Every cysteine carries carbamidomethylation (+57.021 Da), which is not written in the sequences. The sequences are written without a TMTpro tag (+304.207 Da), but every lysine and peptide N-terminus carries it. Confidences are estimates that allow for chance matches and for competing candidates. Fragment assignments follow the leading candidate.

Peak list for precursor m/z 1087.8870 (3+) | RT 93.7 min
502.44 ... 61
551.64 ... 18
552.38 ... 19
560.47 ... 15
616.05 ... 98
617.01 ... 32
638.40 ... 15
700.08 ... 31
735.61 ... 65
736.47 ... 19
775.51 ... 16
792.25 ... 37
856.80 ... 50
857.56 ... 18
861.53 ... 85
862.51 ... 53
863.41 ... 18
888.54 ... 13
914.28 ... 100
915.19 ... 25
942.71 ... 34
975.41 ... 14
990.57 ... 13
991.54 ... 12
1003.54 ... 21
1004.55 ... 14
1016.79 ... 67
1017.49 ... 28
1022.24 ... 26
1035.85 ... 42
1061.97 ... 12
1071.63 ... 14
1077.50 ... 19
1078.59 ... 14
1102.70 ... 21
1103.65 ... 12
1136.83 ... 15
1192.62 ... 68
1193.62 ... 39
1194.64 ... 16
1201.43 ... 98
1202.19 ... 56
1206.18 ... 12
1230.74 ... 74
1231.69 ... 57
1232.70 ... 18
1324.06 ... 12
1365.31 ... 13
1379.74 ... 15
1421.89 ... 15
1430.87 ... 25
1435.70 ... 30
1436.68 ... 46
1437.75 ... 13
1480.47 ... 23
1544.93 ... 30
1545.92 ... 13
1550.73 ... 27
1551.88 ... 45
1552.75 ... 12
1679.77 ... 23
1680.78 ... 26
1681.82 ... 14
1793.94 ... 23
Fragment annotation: y7 861.53; y8 990.57; y9 1077.50; y10 1192.62; y12 1435.70; y13 1550.73; y14 1679.77; y18++ 1016.79; b3 638.40; b4 775.51; b5 888.54; b6 1003.54; b6++ 502.44; b7 1102.70; b8 1230.74; b8++ 616.05; b10++ 700.08; b11++ 735.61; b12++ 792.25; b13++ 856.80; b14++ 914.28; b15++ 942.71; b16++ 1035.85; b18++ 1136.83; b19++ 1201.43; y19-H2O++ 1071.63; y7 M+1 862.51; b6 M+1 1004.55; y9 M+1 1078.59; b7 M+1 1103.65; y10 M+1 1193.62; b8 M+1 1231.69; y14 M+1 1680.78
Sequences that fit:
  IYGHLDVQPAALEDGWDSEPFTLVER - 99%
Mods: only the fixed ones | Elemental formula: C142[13C]7H222N34[15N]2O46 | Theoretical neutral mass: 3260.6314 Da | Cleavages seen: 16 of 25 | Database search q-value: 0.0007 | Organism: Homo sapiens

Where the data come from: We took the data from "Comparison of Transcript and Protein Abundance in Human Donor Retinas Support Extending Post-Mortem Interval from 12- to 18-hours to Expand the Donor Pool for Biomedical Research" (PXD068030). Organism(s): Homo sapiens. Digestion protease: trypsin. Recorded with CID fragmentation (instrument: Orbitrap Eclipse). MS2 resolution: low (0.5 m/z tolerance).